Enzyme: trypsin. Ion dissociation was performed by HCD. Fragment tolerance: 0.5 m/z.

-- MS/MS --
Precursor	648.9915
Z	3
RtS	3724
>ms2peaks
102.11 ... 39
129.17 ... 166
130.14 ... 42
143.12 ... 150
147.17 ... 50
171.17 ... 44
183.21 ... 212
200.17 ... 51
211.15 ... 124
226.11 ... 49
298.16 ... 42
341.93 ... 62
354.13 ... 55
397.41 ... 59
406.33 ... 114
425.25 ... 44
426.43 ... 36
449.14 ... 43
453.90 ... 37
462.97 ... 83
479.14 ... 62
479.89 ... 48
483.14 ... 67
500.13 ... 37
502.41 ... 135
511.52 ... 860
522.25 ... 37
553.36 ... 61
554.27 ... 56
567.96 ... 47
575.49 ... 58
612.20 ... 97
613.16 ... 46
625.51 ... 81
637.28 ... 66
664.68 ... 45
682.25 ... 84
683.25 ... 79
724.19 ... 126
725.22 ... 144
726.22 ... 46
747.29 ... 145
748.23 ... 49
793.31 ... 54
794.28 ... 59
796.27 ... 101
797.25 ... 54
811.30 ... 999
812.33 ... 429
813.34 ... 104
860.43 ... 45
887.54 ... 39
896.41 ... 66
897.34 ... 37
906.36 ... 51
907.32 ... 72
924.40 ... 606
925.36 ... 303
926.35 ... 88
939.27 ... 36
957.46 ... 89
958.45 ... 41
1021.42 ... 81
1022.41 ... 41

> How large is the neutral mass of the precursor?
The m/z less the proton mass (1.00728), all multiplied by 3, is 1943.953 Da.

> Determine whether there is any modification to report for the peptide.
Yes, as follows: oxidation on M14.

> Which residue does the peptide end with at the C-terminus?
K, that is, lysine.

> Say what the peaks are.
147.17,y1
522.25,y4
637.28,y5
724.19,y6
200.17,b2
425.25,b4
553.36,b5
682.25,b6
406.33,b7^2 or y7^2
462.97,y8^2 or b8^2
502.41,b9-H2O^2 or y9-H2O^2
511.52,b9^2 or y9^2
811.30,y7 or b7
924.40,y8 or b8
1021.42,y9 or b9

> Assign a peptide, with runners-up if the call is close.
- KAPQQEELPLSSDM(ox)VEK - 99%

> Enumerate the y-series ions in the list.
y1, y4, y5 and y6.